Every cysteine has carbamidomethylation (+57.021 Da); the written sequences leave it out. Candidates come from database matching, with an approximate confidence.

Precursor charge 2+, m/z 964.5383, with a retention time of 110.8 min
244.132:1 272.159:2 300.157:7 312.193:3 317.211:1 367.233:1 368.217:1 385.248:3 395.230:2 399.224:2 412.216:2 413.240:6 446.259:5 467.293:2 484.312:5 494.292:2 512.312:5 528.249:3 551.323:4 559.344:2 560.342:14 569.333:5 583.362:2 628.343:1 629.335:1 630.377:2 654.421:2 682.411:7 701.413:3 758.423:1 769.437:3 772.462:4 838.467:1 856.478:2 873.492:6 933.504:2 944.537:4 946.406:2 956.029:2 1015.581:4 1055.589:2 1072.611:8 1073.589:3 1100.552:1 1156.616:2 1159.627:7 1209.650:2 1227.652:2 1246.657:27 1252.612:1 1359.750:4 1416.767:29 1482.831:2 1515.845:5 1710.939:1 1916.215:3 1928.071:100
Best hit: EGLLVGISSGAATAAAIEVAK (99%)
Modified residues: none | Mass error: -0.3 ppm
Marked peaks: 1928.071 prec | 1416.767 y16 | 1246.657 y14 | 1072.611 y12 | 682.411 b7 | 300.157 b3 | 1159.627 y13 | 873.492 y9 | 413.240 b4 | 512.312 b5 | 446.259 y4 | 1515.845 y17 | 569.333 b6 | 484.312 a5 | 772.462 y8 | 1359.750 y15 | 551.323 b6-H2O | 1015.581 y11 | 944.537 y10 | 701.413 y7 | 769.437 b8 | 494.292 b5-H2O | 395.230 b4-H2O | 856.478 b9 | 1227.652 b14 | 559.344 y5 | 654.421 a7 | 1055.589 b12 | 1482.831 b17 | 630.377 y6 | 1156.616 b13 | 956.029 prec-NH3²⁺ | 272.159 a3 | 1209.650 b14-H2O | 838.467 b9-H2O | 244.132 internal AAT | 1710.939 b19 | 758.423 y17²⁺

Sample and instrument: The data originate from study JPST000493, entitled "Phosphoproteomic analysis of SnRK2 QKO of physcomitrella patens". Conditions of this sample: organism: Physcomitrella patens. The proteins underwent trypsin digestion. The mass spectrometer was TripleTOF 5600.